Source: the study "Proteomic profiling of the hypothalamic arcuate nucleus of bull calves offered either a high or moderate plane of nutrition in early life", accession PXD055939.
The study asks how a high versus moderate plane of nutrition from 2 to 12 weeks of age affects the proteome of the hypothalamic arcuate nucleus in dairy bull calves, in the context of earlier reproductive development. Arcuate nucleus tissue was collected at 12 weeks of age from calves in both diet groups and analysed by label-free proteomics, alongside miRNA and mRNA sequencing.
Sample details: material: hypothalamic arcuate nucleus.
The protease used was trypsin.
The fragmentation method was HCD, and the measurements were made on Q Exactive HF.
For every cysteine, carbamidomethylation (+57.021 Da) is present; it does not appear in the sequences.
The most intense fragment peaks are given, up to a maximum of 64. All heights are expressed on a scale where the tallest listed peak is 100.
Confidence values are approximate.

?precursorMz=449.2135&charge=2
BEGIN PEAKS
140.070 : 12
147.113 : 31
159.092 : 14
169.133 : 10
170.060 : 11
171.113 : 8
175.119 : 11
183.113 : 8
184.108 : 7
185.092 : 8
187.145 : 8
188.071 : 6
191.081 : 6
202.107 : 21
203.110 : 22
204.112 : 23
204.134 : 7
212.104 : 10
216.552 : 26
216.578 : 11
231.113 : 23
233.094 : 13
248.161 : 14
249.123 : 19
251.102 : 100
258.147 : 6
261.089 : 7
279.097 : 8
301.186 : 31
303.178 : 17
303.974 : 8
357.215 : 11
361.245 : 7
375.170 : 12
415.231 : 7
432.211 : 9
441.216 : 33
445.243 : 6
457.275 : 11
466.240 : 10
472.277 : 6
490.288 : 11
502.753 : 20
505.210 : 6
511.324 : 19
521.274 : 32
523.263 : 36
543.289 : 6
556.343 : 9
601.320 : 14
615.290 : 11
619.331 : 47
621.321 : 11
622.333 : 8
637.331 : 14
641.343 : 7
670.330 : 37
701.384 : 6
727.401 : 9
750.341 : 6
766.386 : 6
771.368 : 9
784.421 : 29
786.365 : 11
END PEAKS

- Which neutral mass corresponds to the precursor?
  896.412 Da, i.e. (m/z − 1.00728) × 2.

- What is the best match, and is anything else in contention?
  DYEELTK
Posterior probability: 98%

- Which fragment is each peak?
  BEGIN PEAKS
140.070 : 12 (?)
147.113 : 31 (y1)
159.092 : 14 (?)
169.133 : 10 (?)
170.060 : 11 (?)
171.113 : 8 (?)
175.119 : 11 (?)
183.113 : 8 (?)
184.108 : 7 (?)
185.092 : 8 (?)
187.145 : 8 (?)
188.071 : 6 (?)
191.081 : 6 (?)
202.107 : 21 (?)
203.110 : 22 (?)
204.112 : 23 (?)
204.134 : 7 (?)
212.104 : 10 (?)
216.552 : 26 (?)
216.578 : 11 (?)
231.113 : 23 (?)
233.094 : 13 (?)
248.161 : 14 (y2)
249.123 : 19 (?)
251.102 : 100 (a2)
258.147 : 6 (?)
261.089 : 7 (b2-H2O)
279.097 : 8 (b2)
301.186 : 31 (?)
303.178 : 17 (?)
303.974 : 8 (?)
357.215 : 11 (?)
361.245 : 7 (y3)
375.170 : 12 (?)
415.231 : 7 (?)
432.211 : 9 (?)
441.216 : 33 (?)
445.243 : 6 (?)
457.275 : 11 (?)
466.240 : 10 (?)
472.277 : 6 (y4-H2O)
490.288 : 11 (y4)
502.753 : 20 (?)
505.210 : 6 (?)
511.324 : 19 (?)
521.274 : 32 (?)
523.263 : 36 (?)
543.289 : 6 (?)
556.343 : 9 (?)
601.320 : 14 (y5-H2O)
615.290 : 11 (?)
619.331 : 47 (y5)
621.321 : 11 (?)
622.333 : 8 (?)
637.331 : 14 (?)
641.343 : 7 (?)
670.330 : 37 (?)
701.384 : 6 (?)
727.401 : 9 (?)
750.341 : 6 (?)
766.386 : 6 (?)
771.368 : 9 (?)
784.421 : 29 (?)
786.365 : 11 (?)
END PEAKS
Probably co-isolated: IGSEPLPGK (2+), giving 171.113: b2, 204.134: y2, 258.147: b3, 301.186: y3, 511.324: y5, 727.401: y7, 784.421: y8